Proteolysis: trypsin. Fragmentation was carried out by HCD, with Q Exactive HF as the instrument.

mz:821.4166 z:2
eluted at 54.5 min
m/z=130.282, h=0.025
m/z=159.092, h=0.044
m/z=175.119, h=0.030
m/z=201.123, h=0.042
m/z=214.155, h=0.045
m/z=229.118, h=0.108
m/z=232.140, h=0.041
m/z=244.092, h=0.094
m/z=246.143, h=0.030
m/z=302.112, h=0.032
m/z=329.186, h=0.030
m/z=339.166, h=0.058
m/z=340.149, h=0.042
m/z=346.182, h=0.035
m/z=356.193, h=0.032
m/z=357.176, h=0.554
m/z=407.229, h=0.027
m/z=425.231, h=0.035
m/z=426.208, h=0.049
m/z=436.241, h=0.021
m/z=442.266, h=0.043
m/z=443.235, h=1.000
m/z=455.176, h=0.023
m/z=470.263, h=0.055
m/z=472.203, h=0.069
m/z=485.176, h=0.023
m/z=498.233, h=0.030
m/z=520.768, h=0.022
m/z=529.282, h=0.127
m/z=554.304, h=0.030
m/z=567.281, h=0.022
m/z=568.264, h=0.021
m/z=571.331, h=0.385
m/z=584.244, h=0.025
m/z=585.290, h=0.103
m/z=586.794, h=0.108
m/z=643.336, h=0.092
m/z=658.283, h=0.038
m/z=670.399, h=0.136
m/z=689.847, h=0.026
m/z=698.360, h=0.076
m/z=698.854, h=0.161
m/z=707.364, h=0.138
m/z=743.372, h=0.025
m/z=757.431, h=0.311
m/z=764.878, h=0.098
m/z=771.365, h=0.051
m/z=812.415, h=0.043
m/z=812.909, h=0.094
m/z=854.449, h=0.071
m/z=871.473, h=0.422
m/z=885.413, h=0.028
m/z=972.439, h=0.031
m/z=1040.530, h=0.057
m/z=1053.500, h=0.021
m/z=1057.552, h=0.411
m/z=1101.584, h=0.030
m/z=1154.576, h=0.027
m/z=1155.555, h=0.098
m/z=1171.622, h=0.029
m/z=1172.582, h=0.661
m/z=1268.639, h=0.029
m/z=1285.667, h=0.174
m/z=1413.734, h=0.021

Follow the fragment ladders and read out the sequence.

A neutral mass of 1640.819 Da follows from the precursor at m/z 821.4166 with charge 2+.

y series | from C-terminus | start H2O + H+ (19.018):
y1 175.119: +156.101 = R
y2 232.140: +57.021 = G
y3 346.182: +114.042 = N
y4 443.235: +97.053 = P
y5 571.331: +128.096 = K
y6 670.399: +99.068 = V
y7 757.431: +87.032 = S
y8 871.473: +114.042 = N
y9 1057.552: +186.079 = W
y10 1172.582: +115.030 = D
y11 1285.667: +113.085 = L/I
y12 1413.734: +128.067 = Q
From the final y ion to the whole peptide (MH+): 228.09 = tentatively D + L/I, or E + V, or M + P, or N + N, order unknown

Take a proton (1.007) as the start and read the b series from the N-terminus:
b2 229.118: +228.111 = tentatively D + L/I, or E + V, or M + P, order unknown
b3 357.176: +128.058 = Q
b4 470.263: +113.087 = L/I
b5 585.290: +115.027 = D
b6 771.365: +186.075 = W
b7 885.413: +114.048 = N
b8 972.439: +87.026 = S

Partial sequence: [228.111 Da]QLDWNSVKPNGR. Any L could be I.

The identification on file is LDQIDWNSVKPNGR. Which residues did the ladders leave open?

- LD: calculated 228.111, observed 228.111
Its calculated mass is 1640.827 Da, and the precursor gives 1640.819.

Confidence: 0.99
Labelled peaks:
m/z 159.092: imm. W
m/z 175.119: y1+
m/z 201.123: a2+
m/z 229.118: b2+
m/z 232.140: y2+
m/z 244.092: internal-DQ
m/z 302.112: internal-DW
m/z 339.166: b3-H2O+
m/z 340.149: b3-NH3+
m/z 346.182: y3+
m/z 357.176: b3+
m/z 426.208: y4-NH3+
m/z 436.241: y8++
m/z 442.266: a4+
m/z 443.235: y4+
m/z 470.263: b4+
m/z 472.203: internal-DQID
m/z 520.768: y9-NH3++
m/z 529.282: y9++
m/z 554.304: y5-NH3+
m/z 567.281: b5-H2O+
m/z 568.264: b5-NH3+
m/z 571.331: y5+
m/z 585.290: b5+
m/z 586.794: y10++
m/z 643.336: y11++
m/z 670.399: y6+
m/z 698.360: y12-H2O++
m/z 698.854: y12-NH3++
m/z 707.364: y12++
m/z 743.372: a6+
m/z 757.431: y7+
m/z 764.878: y13++
m/z 771.365: b6+
m/z 812.415: precursor-H2O++
m/z 812.909: precursor-NH3++
m/z 854.449: y8-NH3+
m/z 871.473: y8+
m/z 885.413: b7+
m/z 972.439: b8+
m/z 1040.530: y9-NH3+
m/z 1053.500: b9-H2O+
m/z 1057.552: y9+
m/z 1154.576: y10-H2O+
m/z 1155.555: y10-NH3+
m/z 1172.582: y10+
m/z 1268.639: y11-NH3+
m/z 1285.667: y11+
m/z 1413.734: y12+